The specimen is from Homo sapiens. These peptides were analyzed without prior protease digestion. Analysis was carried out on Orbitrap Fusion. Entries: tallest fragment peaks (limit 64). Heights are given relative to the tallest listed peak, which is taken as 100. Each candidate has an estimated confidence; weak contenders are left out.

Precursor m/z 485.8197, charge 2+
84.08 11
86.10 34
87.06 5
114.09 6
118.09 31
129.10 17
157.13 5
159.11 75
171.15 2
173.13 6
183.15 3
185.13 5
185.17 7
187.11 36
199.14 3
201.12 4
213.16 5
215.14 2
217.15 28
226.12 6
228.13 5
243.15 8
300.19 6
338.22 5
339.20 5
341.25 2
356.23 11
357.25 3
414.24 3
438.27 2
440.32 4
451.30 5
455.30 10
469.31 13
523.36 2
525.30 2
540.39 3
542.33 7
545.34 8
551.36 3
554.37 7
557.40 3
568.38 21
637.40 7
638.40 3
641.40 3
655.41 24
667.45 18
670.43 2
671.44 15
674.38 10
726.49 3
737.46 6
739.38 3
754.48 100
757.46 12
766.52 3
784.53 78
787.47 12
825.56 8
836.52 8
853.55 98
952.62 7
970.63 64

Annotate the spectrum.
m/z 118.09: y1 +V
m/z 217.15: y2 +V
m/z 557.40: y5 +KLV
m/z 671.44: y6 +N
m/z 784.53: y7 +L
m/z 187.11: b2 +SV
m/z 300.19: b3 +L
m/z 414.24: b4 +N
m/z 542.33: b5 +K
m/z 655.41: b6 +L
m/z 754.48: b7 +V
m/z 853.55: b8 +V
m/z 199.14: y2-H2O
m/z 525.30: b5-NH3
m/z 637.40: b6-H2O
m/z 737.46: b7-NH3
m/z 836.52: b8-NH3
m/z 159.11: a2
m/z 726.49: a7
m/z 825.56: a8
m/z 970.63: precursor
m/z 185.17: int(VL-CO)
m/z 213.16: int(VL)
m/z 228.13: int(LN)
m/z 243.15: int(NK)
m/z 341.25: int(KLV)
m/z 356.23: int(LNK)
m/z 440.32: int(KLVV)
m/z 455.30: int(VLNK)
m/z 469.31: int(LNKL)
m/z 84.08: imm(K-NH3)
m/z 86.10: imm(L/I)
m/z 87.06: imm(N)

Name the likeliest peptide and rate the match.
SVLNKLVVV
Estimated confidence: 99%